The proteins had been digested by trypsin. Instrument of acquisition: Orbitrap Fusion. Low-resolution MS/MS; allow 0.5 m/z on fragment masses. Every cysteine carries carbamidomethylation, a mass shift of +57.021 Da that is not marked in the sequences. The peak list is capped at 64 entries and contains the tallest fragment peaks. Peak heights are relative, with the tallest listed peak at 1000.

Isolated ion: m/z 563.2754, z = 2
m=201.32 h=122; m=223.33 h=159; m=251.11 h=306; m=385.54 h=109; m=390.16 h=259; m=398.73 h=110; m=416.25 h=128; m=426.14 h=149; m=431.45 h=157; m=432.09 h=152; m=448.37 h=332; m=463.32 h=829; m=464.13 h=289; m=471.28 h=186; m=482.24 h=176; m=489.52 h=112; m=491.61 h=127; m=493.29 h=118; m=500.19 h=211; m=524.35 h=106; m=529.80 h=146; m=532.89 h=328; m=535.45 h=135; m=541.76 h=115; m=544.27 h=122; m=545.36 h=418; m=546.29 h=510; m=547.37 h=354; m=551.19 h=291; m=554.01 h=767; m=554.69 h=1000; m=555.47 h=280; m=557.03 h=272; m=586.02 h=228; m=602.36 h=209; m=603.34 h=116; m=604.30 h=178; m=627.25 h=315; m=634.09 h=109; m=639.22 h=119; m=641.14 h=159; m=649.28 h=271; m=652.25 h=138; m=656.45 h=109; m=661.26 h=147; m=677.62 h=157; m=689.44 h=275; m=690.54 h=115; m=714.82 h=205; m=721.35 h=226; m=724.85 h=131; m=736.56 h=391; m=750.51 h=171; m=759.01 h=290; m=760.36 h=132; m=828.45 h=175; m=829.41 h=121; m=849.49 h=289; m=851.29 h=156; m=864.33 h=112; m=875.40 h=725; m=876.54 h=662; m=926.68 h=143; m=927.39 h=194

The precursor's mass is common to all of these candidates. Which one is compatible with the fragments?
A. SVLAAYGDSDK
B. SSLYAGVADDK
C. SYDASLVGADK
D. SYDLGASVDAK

(C)
Looking at matched b and y ions, we get 2 for A, 4 for B, 10 for C and 4 for D.

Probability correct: 0.99
What each peak is: 251.11: b2; 390.16: y4; 471.28: y5-H2O; 524.35: b5; 554.69: p-H2O^2; 602.36: y6; 689.44: y7; 690.54: y7 M+1; 760.36: y8; 864.33: b9; 875.40: y9